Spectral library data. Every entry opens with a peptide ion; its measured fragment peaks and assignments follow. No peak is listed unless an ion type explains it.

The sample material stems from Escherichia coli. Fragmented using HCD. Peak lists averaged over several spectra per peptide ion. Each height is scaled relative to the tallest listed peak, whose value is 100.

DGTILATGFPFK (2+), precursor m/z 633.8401
120.082 : 100 (imm F)
129.104 : 84 (y1-H2O)
147.114 : 29 (y1)
256.095 : 45 (b3-H2O)
274.105 : 49 (b3)
391.238 : 78 (y3)
696.375 : 28 (y6)
767.416 : 47 (y7)
880.501 : 52 (y8)
Estimated confidence: 99%

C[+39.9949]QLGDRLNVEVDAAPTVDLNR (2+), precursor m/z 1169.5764
175.119 : 22 (y1)
402.245 : 81 (y3)
517.273 : 6 (y4)
713.308 : 4 (b6)
797.412 : 6 (y7-NH3)
814.438 : 18 (y7)
885.485 : 5 (y8)
891.478 : 63 (y16^2)
956.514 : 100 (y9)
1071.542 : 7 (y10)
1161.069 : 56 (precursor-NH3^2)
1299.655 : 6 (y12)
1382.637 : 66 (b12)
1398.716 : 5 (y13)
1453.673 : 6 (b13)
1524.709 : 11 (b14)
1936.908 : 8 (b18)
1937.882 : 6 (b18+i)
Estimated confidence: 99%

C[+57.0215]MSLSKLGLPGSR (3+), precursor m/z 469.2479
104.053 : 16 (imm M)
133.043 : 27 (a1)
158.092 : 7 (y1-NH3)
175.119 : 27 (y1)
198.124 : 7 (SK-H2O internal)
208.617 : 33 (y4^2)
216.135 : 29 (SK internal)
264.084 : 26 (a2)
292.078 : 12 (b2)
319.173 : 19 (y3)
361.100 : 12 (b3-H2O)
379.111 : 12 (b3)
399.199 : 18 (y4-NH3)
416.226 : 100 (y4)
529.306 : 7 (y5)
557.835 : 13 (y11^2)
586.330 : 73 (y6)
699.415 : 47 (y7)
827.510 : 8 (y8)
914.542 : 17 (y9)
Estimated confidence: 99%